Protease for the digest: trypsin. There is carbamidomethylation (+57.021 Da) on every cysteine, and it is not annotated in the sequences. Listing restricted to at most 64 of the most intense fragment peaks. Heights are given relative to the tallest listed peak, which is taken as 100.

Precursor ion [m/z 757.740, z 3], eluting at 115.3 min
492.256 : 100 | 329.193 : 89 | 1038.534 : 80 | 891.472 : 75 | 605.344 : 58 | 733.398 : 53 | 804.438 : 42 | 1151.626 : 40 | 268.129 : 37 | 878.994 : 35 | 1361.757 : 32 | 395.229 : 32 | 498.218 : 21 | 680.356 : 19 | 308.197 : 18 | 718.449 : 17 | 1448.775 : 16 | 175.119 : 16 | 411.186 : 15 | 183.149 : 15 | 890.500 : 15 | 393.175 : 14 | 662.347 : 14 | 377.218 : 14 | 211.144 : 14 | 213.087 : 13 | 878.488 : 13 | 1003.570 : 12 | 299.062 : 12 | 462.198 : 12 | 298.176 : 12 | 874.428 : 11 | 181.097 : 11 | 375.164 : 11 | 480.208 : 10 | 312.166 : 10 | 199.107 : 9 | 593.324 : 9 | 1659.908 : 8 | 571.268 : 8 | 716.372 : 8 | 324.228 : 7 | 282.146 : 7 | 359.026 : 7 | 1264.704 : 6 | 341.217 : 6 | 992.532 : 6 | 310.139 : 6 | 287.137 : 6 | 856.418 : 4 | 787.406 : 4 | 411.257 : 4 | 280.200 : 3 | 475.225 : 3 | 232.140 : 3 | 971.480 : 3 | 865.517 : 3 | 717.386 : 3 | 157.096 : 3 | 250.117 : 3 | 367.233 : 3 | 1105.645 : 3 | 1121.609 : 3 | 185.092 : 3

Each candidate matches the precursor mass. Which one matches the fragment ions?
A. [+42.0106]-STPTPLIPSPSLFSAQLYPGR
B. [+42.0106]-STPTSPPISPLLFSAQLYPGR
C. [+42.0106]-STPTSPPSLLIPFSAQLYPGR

Answer: B
Compare the matched b and y ions: 10 for A, 14 for B and 11 for C.

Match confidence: near certain
Explained peaks:
- 492.256: y4
- 329.193: y3
- 1038.534: y9
- 891.472: y8
- 605.344: y5
- 733.398: y6
- 804.438: y7
- 1151.626: y10
- 1361.757: y12
- 395.229: internal-SPPI
- 498.218: b5-H2O
- 308.197: internal-PPI
- 1448.775: y13
- 175.119: y1
- 411.186: b4-H2O
- 183.149: internal-PI-CO
- 211.144: internal-PI
- 213.087: b2-H2O
- 878.488: y16^2
- 298.176: internal-PIS
- 181.097: internal-TP-H2O
- 312.166: y3-NH3
- 199.107: internal-TP
- 593.324: internal-PTSPPI
- 716.372: y6-NH3
- 324.228: internal-PLL
- 282.146: internal-SPP
- 1264.704: y11
- 310.139: b3-H2O
- 287.137: internal-SAQ
- 787.406: y7-NH3
- 411.257: internal-ISPL
- 475.225: y4-NH3
- 232.140: y2
- 157.096: internal-SP-CO
- 185.092: internal-SP